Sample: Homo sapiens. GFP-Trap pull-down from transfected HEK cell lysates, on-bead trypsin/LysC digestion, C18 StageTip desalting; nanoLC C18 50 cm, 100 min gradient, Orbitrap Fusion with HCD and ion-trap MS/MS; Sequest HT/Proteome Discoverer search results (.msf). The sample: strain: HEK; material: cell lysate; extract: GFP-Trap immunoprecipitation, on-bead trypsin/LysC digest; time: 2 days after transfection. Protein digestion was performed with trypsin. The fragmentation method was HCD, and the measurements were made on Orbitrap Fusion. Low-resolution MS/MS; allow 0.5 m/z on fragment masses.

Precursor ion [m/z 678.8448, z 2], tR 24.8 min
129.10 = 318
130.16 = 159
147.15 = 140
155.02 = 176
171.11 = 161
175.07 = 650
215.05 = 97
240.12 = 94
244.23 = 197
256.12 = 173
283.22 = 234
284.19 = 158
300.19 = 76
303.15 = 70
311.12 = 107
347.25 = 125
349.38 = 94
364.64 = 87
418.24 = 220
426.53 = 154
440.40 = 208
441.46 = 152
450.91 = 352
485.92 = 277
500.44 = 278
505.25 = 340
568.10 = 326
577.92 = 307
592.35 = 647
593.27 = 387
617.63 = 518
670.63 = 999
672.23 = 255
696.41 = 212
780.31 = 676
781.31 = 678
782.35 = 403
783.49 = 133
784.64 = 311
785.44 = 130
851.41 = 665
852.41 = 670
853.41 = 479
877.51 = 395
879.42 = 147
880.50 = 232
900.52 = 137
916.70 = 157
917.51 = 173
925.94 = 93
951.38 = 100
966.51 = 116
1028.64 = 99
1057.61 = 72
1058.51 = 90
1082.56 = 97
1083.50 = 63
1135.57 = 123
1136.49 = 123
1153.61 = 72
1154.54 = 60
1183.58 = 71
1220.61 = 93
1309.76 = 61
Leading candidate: PREGPRADSSQR with an M+1 precursor, moderate; ENFIYLADFPK, very weak
The fragments do not clearly separate these candidates.
Measured neutral mass: 1355.675 Da (M+1 peak)
Interpreted peaks, assuming the first: 175.07 is y_1+, 303.15 is y_2+, 347.25 is b_6++, 440.40 is b_4+ or b_8++, 592.35 is y_5+, 879.42 is b_8+, 916.70 is y_8+, 966.51 is b_9+, 1153.61 is a_11+